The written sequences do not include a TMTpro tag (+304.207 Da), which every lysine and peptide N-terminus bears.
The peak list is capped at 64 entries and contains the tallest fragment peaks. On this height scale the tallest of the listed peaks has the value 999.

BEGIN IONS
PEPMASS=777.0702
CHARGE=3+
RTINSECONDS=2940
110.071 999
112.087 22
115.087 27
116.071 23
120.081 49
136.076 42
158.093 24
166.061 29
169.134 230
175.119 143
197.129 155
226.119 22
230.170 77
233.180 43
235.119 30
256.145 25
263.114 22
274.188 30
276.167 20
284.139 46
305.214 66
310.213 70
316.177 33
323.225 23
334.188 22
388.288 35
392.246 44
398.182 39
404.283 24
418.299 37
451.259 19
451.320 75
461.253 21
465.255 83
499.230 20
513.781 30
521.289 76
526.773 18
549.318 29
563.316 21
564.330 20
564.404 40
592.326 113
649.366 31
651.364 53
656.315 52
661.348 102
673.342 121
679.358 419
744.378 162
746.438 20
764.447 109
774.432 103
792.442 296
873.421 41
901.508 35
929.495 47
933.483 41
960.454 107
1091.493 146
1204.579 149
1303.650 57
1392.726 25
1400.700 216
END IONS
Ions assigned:
immonium H	110.071
b(4)	679.358
b(5)	792.442
int. PV-CO	169.134
y(12)	1400.700
y(6)	744.378
int. PV	197.129
y(10)	1204.579
y(9)	1091.493
y(1)	175.119
y(5)	673.342
b(3)	592.326
a(5)	764.447
y(8)	960.454
b(5)-H2O	774.432
b(4)-H2O	661.348
b(6)^2+	465.255
b(2)	521.289
int. PVL	310.213
intact tag	305.214
y(11)	1303.650
a(4)	651.364
y(5)-NH3	656.315
b(6)	929.495
int. PW	284.139
b(1)	392.246
y(7)	873.421
int. PWN	398.182
a(6)	901.508
int. HP	235.119
b(7)^2+	513.781
int. PW-CO	256.145
y(1)-NH3	158.093
int. HPV	334.188
immonium R-NH3	112.087
b(8)^2+	563.316
a(3)	564.330
int. PWNT	499.230
y(2)	276.167
Best candidate: SEASLHPVLMSEAPWNTR (prob. 0.99)
Formula: C96[13C]7H162N26[15N]2O31S
Calculated monoisotopic mass: 2328.1857 Da
Precursor mass error: +1.3 ppm
Share of listed intensity explained: 84%
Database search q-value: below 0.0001
Source protein: Actin-like protein 6A (ACTL6A, O96019)
Residues: 113-130

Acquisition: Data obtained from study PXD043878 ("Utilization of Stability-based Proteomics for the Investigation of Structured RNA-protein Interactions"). Sample origin: Homo sapiens. The digest was prepared with trypsin. Spectra were recorded on Orbitrap Exploris 480 using HCD fragmentation.